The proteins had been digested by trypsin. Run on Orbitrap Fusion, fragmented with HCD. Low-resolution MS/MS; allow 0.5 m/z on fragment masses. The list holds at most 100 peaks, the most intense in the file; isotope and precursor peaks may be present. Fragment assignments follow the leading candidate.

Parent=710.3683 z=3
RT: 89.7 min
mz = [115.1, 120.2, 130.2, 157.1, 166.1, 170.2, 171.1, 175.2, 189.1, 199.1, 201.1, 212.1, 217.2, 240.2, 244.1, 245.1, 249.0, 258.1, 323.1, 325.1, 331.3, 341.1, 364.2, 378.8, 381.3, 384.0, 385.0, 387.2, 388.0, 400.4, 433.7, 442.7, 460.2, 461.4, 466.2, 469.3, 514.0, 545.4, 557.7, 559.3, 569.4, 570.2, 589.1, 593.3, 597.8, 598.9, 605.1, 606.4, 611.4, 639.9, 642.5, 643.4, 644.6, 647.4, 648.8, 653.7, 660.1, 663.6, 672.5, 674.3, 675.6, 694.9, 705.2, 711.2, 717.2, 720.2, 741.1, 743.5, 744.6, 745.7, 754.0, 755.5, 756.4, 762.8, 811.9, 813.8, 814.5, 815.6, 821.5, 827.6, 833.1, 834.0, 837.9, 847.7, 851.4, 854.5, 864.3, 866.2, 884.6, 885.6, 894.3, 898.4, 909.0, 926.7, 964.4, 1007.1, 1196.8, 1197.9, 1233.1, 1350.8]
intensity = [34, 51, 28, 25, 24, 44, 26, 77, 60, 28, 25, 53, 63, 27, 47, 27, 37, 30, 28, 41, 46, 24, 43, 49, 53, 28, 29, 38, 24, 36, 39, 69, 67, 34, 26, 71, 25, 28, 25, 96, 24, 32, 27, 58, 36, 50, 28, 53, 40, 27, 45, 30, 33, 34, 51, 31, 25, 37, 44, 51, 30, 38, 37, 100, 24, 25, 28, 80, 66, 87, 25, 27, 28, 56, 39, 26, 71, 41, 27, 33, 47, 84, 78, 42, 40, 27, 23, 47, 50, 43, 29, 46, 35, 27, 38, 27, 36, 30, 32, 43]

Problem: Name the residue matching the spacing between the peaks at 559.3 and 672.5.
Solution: The residue matching the gap of 113.2 is leucine or isoleucine (L/I), residue mass 113.1.

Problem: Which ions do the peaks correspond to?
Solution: {"175.2": "y1", "331.3": "y3", "166.1": "y3 2+", "559.3": "y5", "672.5": "y6", "743.5": "y7", "814.5": "y8", "1196.8": "y12", "598.9": "y12 2+", "833.1": "y17 2+", "217.2": "b2", "364.2": "b3", "199.1": "b2-H2O", "189.1": "a2", "157.1": "y1-H2O or y3-H2O 2+", "120.2": "immonium F", "815.6": "y8 isotope", "1197.9": "y12 isotope"}

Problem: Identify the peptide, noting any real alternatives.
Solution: SEFTPAGDQPTAIAALVEGVR
Reliability: 99%

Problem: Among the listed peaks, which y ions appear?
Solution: y1, y3, y5, y6, y7, y8, y12 and y17.

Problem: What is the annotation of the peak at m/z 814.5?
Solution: The signal at m/z 814.5 is annotated y8: the last 8 residues (AALVEGVR), charge 1+.